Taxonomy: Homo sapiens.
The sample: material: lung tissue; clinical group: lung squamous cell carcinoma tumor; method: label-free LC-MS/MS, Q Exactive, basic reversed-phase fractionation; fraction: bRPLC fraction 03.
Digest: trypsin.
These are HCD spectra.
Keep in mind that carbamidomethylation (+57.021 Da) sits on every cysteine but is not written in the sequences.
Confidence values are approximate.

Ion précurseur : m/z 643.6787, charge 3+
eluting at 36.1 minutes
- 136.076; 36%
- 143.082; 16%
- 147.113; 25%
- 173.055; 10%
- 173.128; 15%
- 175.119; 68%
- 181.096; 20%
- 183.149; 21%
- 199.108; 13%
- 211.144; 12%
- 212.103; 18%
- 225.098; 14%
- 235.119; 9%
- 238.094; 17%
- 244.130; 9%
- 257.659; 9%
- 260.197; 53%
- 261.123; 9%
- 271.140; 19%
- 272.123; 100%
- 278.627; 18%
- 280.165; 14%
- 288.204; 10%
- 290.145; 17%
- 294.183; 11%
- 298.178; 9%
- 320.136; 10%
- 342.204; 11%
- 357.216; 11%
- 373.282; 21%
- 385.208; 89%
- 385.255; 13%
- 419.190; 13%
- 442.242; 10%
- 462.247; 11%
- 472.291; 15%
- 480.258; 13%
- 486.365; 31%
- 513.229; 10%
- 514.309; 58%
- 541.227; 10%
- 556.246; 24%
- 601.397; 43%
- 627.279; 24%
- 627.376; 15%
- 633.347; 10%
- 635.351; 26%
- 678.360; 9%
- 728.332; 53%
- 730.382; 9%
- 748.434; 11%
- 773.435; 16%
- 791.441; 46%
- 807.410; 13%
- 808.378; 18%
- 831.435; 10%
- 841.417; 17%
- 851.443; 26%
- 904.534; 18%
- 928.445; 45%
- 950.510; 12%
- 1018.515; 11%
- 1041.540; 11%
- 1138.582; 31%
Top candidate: [Carbamyl]-VISHPTLPISITAHEDR 0.99
Precursor error: +1.4 ppm
Share of listed intensity explained: 33%
From protein: Striatin (STRN, O43815)
Organism: Homo sapiens
Residues the ladder does not order: I2-H4, P5-T6
Fragment annotation: {"y1": 175.119, "y6": 728.332, "b7": 791.441, "y8": 928.445, "y10": 1138.582, "y5": 627.279, "y4": 556.246, "y4(2+)": 278.627, "y7": 841.417, "y2": 290.145, "b7-H2O": 773.435, "b1": 143.082, "internal-PIS-H2O": 280.165, "y3": 419.190, "b4": 480.258, "y9": 1041.540, "b4-H2O": 462.247, "b6": 678.360, "internal-PIS": 298.178}